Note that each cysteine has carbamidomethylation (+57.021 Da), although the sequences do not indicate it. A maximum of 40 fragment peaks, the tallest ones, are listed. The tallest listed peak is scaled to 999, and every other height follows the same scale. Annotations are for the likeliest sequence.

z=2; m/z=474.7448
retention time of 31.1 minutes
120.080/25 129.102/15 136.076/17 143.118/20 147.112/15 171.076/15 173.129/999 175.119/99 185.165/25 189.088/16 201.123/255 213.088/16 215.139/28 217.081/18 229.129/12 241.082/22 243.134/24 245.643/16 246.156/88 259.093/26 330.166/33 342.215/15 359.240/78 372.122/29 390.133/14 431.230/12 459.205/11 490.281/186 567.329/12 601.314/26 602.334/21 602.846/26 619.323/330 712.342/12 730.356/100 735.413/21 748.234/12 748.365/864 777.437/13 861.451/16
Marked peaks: a2 173.129; y1 175.119; b2 201.123; internal-LE-CO 215.139; y2-NH3 229.129; internal-EE-H2O 241.082; internal-LE 243.134; y4++ 245.643; y2 246.156; internal-EE 259.093; b3 330.166; y3-NH3 342.215; y3 359.240; internal-EEM-H2O 372.122; internal-EEM 390.133; y7++ 431.230; b4 459.205; y4 490.281; y5-H2O 601.314; y5 619.323; y6-H2O 730.356; y6 748.365; y7 861.451
Top candidate: SLEEMLAR
ID confidence: high
Modifications: none
Chemical formula: C39H69N11O14S
Explained intensity: 92%
Measured neutral mass: 947.475 Da
Residues the ladder does not order: none

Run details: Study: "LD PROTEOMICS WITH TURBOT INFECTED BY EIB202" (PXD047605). The sample originates from Scophthalmus maximus. Recorded for this sample: material: liver lipid droplets; time: 48 hours post-injection; treatment: PBS injection (control). The enzyme used for digestion was trypsin. MS/MS on Q Exactive HF, fragmentation by HCD.